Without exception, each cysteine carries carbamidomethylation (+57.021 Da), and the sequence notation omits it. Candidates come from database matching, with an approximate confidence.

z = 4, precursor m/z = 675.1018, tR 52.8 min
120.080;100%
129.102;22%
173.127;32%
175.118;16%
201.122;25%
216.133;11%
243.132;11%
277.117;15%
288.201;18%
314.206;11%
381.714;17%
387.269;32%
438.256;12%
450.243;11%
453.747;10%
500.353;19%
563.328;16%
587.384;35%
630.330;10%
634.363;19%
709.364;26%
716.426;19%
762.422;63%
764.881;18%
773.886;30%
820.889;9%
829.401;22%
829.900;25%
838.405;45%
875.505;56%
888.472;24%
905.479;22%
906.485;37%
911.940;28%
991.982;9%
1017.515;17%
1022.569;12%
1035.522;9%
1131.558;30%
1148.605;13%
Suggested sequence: VVNHIAQLFEEASKNEGDESLVLR (secure)
Monoisotopic mass: 2696.3770 Da; Precursor error: +0.4 ppm; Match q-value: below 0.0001; From protein: Guanyl-specific ribonuclease pgl-1 (pgl-1, Q9TZQ3); Residues: 235-258; Species: Caenorhabditis elegans; Residues the ladder does not order: V1-H4, A12-S13, G17-D18
Annotation:
ion	m/z
immonium F	120.08
int SL-28	173.13
y1	175.12
int SL	201.12
int SK	216.13
int FE	277.12
y2	288.20
b7^2+	381.71
y3	387.27
b8^2+	438.26
b4	450.24
y4	500.35
b5	563.33
y5	587.38
y11^2+	630.33
b6	634.36
y13^2+	709.36
y6	716.43
b7	762.42
y14-18^2+	764.88
y14^2+	773.89
y15-18^2+	829.40
y15-17^2+	829.90
y15^2+	838.41
b8	875.51
y8	888.47
y16^2+	911.94
y9	1017.52
b9	1022.57
y10	1131.56

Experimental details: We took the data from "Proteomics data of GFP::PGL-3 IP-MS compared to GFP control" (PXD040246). The origin of the sample is Caenorhabditis elegans. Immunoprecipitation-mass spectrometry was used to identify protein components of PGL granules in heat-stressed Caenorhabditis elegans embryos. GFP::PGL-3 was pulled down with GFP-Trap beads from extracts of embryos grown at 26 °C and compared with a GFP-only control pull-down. Sample conditions: material: embryos; treatment: heat stress (26 °C); extract: GFP-Trap immunoprecipitation. Proteins were cut into peptides with trypsin. How were the spectra acquired? On Orbitrap Exploris 480, using HCD.